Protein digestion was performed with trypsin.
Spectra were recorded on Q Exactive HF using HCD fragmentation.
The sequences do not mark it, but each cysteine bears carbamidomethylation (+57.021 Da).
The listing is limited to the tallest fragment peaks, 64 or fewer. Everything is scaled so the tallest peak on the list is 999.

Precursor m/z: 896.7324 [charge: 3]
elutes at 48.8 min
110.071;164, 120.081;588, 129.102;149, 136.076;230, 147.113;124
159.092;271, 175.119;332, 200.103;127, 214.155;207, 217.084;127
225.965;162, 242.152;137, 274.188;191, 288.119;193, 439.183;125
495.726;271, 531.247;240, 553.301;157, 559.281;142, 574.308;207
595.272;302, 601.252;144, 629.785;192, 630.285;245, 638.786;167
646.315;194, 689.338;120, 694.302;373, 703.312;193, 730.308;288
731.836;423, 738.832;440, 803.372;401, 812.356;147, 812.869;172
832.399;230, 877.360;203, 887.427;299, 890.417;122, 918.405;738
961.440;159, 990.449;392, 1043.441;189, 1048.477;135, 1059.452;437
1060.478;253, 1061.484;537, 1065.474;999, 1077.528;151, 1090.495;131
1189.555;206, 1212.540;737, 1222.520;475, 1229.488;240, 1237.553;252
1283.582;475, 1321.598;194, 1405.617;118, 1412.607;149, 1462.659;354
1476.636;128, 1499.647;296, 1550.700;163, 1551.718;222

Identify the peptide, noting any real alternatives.
FPHHDNELAQSEAFFDNDNWVR, almost certain, 99%

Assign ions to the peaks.
175.119: y1
274.188: y2
574.308: y4
689.338: y5
803.372: y6
918.405: y7
1065.474: y8
1212.540: y9
1283.582: y10
1412.607: y11
1499.647: y12
1222.520: y20 2+
877.360: b7
439.183: b7 2+
990.449: b8
495.726: b8 2+
1061.484: b9
531.247: b9 2+
1189.555: b10
595.272: b10 2+
638.786: b11 2+
1405.617: b12
703.312: b12 2+
1476.636: b13
738.832: b13 2+
812.356: b14 2+
730.308: b6-H2O
629.785: b11-H2O 2+
630.285: b11-NH3 2+
694.302: b12-H2O 2+
200.103: internal AQ
217.084: internal SE
288.119: internal SEA
110.071: imm H
120.081: imm F
159.092: imm W
Probably co-isolated: NTHGPGMSM(+15.99)NWPQFEEWSPEASR, charge 3, m/z 897.72; its peaks: y5 559.281, y6 646.315, y7 832.399, y8 961.440, b11 1229.488, y10 1237.553, y12 1462.659